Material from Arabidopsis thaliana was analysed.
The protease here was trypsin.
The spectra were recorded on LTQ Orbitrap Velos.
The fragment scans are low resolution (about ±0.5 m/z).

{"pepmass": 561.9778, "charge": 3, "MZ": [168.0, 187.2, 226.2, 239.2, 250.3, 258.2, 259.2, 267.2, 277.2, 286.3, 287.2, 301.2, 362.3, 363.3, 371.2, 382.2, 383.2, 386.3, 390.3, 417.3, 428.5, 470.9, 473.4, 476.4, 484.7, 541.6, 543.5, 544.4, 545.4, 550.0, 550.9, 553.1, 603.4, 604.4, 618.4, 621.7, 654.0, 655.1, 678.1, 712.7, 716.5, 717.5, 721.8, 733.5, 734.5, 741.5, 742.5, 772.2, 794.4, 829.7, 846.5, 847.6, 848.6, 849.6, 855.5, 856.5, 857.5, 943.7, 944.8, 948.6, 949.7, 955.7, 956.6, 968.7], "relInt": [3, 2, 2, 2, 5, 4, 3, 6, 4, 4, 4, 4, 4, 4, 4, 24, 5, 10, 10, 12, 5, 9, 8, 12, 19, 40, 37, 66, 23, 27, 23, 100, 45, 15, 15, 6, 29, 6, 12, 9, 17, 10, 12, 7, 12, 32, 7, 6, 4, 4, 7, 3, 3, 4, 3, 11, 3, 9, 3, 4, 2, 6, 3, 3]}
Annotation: y3 +IER (417.3) | y5 +SV (603.4) | y6 +L (716.5) | y7 +L (829.7) | y8 +N (943.7) | y12 2+ (721.8) | b4 (543.5) | b6 +PT (741.5) | b6 2+ (371.2) | b7 +N (855.5) | b7 2+ (428.5) | b8 +L (968.7) | b8 2+ (484.7) | b9 2+ +L (541.6) | b10 3+ +S (390.3) | y2-H2O (286.3) | y2-NH3 (287.2) | b2-NH3 (226.2) | y5 isotope (604.4) | y6 isotope (717.5) | b6 isotope (742.5) | y8 isotope (944.8)
Best hit: NKYHPTNLLSVIER - confident
Modifications: none | Chemical formula: C75H122N22O22 | Precursor error: +0.7 ppm | Bond coverage: 8 of 13 | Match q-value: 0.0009 | Neutral mass: 1682.912 Da | Residues the ladder does not order: N1-K2, Y3-H4, P5-T6, I12-R14